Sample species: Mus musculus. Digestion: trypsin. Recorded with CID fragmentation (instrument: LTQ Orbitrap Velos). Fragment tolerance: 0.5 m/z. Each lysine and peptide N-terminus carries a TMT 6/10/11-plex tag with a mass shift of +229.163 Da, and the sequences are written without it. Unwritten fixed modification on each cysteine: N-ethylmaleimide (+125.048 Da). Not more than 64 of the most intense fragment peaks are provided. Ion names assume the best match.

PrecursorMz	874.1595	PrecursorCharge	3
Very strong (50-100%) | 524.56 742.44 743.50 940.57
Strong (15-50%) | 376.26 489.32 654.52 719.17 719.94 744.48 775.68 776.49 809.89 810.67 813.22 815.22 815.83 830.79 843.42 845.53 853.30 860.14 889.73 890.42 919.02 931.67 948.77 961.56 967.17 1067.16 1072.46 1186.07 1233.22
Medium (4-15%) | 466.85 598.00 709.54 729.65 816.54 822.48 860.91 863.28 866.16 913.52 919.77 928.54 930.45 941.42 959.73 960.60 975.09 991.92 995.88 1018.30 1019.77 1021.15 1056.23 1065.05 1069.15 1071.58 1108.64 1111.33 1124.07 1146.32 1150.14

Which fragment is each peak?
y1 +K = 376.26, y2 +I = 489.32, y5 +PGV = 742.44, y6 +T = 843.42, y7 +C = 1071.58, b4^2+ = 466.85, b5^2+ +D = 524.56, b6^2+ +F = 598.00, b7^2+ +I = 654.52, b8^2+ +E = 719.17, b9^2+ +L = 775.68, b10^2+ +C = 889.73

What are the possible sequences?
* TEKDDFIELCTPGVIK [99%]

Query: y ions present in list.
y1, y2, y5, y6 and y7.